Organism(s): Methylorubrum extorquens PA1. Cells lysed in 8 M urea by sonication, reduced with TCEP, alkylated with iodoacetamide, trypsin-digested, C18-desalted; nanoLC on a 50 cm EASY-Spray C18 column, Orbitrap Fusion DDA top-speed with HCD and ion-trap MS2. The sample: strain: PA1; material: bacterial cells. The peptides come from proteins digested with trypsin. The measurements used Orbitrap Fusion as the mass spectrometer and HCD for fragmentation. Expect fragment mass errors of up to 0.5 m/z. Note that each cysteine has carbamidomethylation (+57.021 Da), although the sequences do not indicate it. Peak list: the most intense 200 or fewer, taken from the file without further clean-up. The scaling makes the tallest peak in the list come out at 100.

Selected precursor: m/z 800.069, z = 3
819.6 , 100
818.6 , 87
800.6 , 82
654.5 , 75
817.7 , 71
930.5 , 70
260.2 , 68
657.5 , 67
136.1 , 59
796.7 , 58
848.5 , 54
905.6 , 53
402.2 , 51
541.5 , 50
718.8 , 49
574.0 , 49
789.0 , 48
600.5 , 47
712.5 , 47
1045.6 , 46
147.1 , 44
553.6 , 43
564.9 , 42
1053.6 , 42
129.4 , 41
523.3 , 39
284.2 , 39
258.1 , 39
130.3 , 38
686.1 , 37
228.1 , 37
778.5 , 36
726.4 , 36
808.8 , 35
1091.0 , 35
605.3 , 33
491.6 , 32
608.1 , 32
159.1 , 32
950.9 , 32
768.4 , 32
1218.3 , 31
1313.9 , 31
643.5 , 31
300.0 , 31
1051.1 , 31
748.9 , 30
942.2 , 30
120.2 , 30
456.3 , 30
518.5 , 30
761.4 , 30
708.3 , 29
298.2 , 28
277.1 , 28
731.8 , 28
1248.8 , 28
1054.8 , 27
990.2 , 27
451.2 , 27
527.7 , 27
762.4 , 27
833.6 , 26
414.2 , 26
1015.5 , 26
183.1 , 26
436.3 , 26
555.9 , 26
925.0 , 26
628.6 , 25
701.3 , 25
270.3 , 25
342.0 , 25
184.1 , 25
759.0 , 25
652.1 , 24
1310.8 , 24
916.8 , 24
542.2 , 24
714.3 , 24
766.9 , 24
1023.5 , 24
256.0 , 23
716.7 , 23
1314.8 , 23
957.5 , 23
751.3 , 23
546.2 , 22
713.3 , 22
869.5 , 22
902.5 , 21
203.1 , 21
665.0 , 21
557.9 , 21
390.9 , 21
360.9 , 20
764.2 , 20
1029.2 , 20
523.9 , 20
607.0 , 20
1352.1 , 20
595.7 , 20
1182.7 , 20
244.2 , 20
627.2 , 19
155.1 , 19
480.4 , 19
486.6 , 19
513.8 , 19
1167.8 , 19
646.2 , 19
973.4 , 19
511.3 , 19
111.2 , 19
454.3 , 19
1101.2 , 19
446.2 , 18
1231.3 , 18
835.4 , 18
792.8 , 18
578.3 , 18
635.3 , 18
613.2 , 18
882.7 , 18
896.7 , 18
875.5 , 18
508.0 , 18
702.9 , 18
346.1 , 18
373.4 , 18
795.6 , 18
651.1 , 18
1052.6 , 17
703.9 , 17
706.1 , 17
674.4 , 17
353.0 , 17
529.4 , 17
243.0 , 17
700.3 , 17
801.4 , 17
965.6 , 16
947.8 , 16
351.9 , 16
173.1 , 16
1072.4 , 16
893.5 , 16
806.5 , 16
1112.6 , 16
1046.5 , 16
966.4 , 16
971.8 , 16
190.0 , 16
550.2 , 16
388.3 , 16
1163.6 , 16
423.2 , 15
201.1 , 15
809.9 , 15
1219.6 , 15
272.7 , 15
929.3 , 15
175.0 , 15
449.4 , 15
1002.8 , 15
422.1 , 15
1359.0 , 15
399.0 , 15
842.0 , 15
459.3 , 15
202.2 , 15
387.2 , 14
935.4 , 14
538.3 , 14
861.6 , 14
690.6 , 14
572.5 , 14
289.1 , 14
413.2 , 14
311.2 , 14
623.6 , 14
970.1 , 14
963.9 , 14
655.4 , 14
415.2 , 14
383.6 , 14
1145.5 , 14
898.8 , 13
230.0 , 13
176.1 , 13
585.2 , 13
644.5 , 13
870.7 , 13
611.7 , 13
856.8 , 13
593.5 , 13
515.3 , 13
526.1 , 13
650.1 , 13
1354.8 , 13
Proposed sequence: RTPGELYLDTAESFGCDLLIK, confident
Chemical formula: C106H168N26O35S; Theoretical neutral mass: 2397.1886 Da; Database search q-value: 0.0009; Residues the ladder does not order: R1-T2, P3-E5, A11-E12, C16-D17
Peak identities:
* 120.2 = F immonium
* 136.1 = Y immonium
* 147.1 = y1
* 258.1 = b2
* 260.2 = y2
* 373.4 = y3
* 486.6 = y4
* 523.3 = b9(2+) or b5-18
* 541.5 = b5
* 574.0 = b10(2+)
* 627.2 = y11(2+)
* 654.5 = b6
* 655.4 = b6 isotope
* 761.4 = y6
* 817.7 = b7
* 818.6 = y7
* 819.6 = b15(2+)
* 930.5 = b8
* 965.6 = y8
* 1045.6 = b9
* 1046.5 = b9 isotope
* 1052.6 = y9